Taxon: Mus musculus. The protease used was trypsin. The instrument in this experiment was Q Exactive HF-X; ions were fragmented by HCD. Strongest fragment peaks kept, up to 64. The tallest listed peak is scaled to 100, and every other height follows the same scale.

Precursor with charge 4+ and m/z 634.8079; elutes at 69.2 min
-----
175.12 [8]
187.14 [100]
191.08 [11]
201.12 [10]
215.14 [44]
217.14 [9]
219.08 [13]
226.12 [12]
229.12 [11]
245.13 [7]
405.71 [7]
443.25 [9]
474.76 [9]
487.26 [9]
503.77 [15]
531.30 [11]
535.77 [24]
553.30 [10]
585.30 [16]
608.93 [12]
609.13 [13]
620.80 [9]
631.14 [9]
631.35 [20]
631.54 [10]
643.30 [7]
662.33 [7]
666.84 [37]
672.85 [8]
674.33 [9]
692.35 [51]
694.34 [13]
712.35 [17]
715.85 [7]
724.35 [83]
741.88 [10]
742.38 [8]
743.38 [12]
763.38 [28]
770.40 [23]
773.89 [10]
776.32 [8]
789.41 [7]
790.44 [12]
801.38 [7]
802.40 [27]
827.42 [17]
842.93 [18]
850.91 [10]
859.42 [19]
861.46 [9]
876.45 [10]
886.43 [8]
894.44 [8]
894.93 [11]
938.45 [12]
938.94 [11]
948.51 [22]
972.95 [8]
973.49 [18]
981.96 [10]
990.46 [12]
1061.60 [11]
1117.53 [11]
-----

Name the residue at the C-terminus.
Arginine [R].

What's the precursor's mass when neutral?
Subtract 1.00728 from the m/z and multiply the result by 4: 2535.202 Da.

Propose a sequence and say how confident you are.
TIIDMSSANGVDYVIM[Oxidation]GMPHRGR, 90%; TIIDMSSANGVDYVIMGM[Oxidation]PHRGR, 10%
The site of the modification is ambiguous.

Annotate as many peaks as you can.
  175.12 y1
  405.71 y7^2
  535.77 y9^2
  585.30 y10^2
  666.84 y11^2
  724.35 y12^2
  773.89 y13^2
  802.40 y14^2
  859.42 y15^2
  894.93 y16^2
  938.45 y17^2
  981.96 y18^2
  215.14 b2
  443.25 b4
  990.46 b10
  503.77 y9-CH4SO^2
  553.30 y10-CH4SO^2
  692.35 y12-CH4SO^2
  715.85 y12-NH3^2
  741.88 y13-CH4SO^2
  770.40 y14-CH4SO^2
  827.42 y15-CH4SO^2
  850.91 y15-NH3^2
  886.43 y16-NH3^2
  972.95 y18-H2O^2
  801.38 b8-H2O
  187.14 a2
  191.08 int(MS-CO)
  201.12 int(ID-CO)
  219.08 int(MS)
  229.12 int(ID)